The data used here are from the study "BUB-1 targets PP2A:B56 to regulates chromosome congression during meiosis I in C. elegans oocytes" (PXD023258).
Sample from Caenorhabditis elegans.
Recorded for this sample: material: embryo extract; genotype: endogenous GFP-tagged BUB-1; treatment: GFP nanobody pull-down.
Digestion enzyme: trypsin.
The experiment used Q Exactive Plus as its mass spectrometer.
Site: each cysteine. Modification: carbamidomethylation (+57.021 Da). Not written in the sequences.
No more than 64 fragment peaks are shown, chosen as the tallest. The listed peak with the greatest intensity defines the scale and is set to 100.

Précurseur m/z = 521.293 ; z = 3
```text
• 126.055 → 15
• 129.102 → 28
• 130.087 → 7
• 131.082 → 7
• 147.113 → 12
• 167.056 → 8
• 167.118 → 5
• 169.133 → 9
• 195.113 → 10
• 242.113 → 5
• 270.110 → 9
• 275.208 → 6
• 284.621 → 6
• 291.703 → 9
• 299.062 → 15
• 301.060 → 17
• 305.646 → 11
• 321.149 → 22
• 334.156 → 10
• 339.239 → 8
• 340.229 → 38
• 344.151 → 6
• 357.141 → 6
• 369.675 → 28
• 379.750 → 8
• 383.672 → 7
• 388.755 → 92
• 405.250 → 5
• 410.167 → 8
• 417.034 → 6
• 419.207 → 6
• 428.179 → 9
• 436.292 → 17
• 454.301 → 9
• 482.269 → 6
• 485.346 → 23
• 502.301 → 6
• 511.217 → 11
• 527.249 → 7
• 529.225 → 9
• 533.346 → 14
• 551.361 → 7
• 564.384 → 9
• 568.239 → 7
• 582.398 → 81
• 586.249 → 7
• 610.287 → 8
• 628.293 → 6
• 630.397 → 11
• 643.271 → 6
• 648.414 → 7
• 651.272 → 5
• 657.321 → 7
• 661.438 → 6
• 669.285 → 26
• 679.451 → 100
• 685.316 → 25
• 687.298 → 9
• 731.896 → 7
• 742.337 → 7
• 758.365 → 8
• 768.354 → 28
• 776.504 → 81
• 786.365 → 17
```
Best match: VPN(deam)GSATGTPPPPLKK
Confidence: 90%
Mods: deamidation on N3 | Chemical formula: C70H116N18O22 | Intensity explained: 70% | Protein match: RanBP2-type domain-containing protein (npp-7, P91457) | Residues: 248-263 | Species: Caenorhabditis elegans | Observed mass: 1560.857 Da
Fragment matches: 147.113 y1, 275.208 y2, 485.346 y4, 582.398 y5, 291.703 y5²⁺, 679.451 y6, 340.229 y6²⁺, 776.504 y7, 388.755 y7²⁺, 731.896 y15²⁺, 527.249 b6, 628.293 b7, 685.316 b8, 786.365 b9, 129.102 y1-H2O, 130.087 y1-NH3, 610.287 b7-H2O, 768.354 b9-H2O, 169.133 a2, 657.321 a8, 758.365 a9, 167.118 PP-CO internal, 195.113 PP internal, 270.110 PN(deam)G internal, 339.239 PLK internal, 357.141 PN(deam)GS internal, 405.250 PPPL internal, 428.179 PN(deam)GSA internal, 436.292 PPLK internal, 502.301 PPPPL internal, 529.225 PN(deam)GSAT internal, 533.346 PPPLK internal, 630.397 PPPPLK internal